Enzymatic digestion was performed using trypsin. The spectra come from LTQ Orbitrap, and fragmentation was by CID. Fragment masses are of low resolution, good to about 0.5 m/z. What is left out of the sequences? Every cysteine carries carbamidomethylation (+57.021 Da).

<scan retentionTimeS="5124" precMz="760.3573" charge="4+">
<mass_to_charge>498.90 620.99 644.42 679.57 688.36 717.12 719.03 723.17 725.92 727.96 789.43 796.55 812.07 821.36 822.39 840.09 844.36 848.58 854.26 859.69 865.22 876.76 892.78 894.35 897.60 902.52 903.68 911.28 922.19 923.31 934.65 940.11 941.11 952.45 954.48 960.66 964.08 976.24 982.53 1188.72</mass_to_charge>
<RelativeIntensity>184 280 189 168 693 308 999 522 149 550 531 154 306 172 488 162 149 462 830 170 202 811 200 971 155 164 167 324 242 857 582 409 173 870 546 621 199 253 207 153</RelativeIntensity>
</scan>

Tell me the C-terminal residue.
Arginine (R)

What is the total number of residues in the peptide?
Length: 30 residues.

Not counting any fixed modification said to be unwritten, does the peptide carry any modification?
Yes, it is modified: acetylation on the N-terminus.

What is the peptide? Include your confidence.
  [Acetyl]-AASSSEVSEIKGVEEGPQTQGEGPGHSEGR, 0.98

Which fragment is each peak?
498.90 y15+++
644.42 b13++
679.57 y20+++
717.12 y21+++
719.03 y14++
789.43 y23+++
796.55 y8
812.07 y16++
822.39 y24+++
865.22 y25+++
876.76 y17++
894.35 y26+++
923.31 y27+++
952.45 y28+++
954.48 y19++
982.53 y10
1188.72 b12